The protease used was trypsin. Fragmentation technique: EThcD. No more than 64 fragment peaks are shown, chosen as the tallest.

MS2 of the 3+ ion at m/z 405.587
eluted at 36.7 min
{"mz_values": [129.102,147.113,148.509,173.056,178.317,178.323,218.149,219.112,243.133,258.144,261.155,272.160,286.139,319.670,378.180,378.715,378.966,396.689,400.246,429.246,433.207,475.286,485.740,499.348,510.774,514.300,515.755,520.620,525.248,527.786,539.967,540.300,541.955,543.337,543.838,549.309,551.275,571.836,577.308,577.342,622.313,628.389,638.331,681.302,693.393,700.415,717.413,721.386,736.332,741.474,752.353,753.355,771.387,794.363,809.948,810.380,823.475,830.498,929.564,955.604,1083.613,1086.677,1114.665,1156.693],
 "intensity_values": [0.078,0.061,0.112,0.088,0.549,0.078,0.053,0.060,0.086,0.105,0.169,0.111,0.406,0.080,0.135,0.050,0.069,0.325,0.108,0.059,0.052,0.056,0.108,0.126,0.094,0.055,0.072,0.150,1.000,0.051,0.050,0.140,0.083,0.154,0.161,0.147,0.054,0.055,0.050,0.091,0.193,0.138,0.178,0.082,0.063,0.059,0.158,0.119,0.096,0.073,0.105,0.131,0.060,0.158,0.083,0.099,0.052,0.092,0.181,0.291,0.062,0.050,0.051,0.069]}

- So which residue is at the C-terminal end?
  Lysine (K)

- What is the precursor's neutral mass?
  1213.739 Da, obtained as 3 × (m/z − 1.00728).

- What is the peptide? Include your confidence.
  #1 KDTILEIVRK, probability 0.99

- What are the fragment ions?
  147.11: y1
499.35: z4
628.39: z5
741.47: z6
955.60: z8
261.16: c2
475.29: c4
717.41: c6
830.50: c7
929.56: c8
543.34: c9++
129.10: y1-H2O
543.84: c9++ M+1
Likely co-fragmented peptide: DGLFC[Carbamidomethyl]AK (2+), giving b2 173.06, y2 218.15, b3 286.14, y3 378.18, b4 433.21, y4 525.25, y5 638.33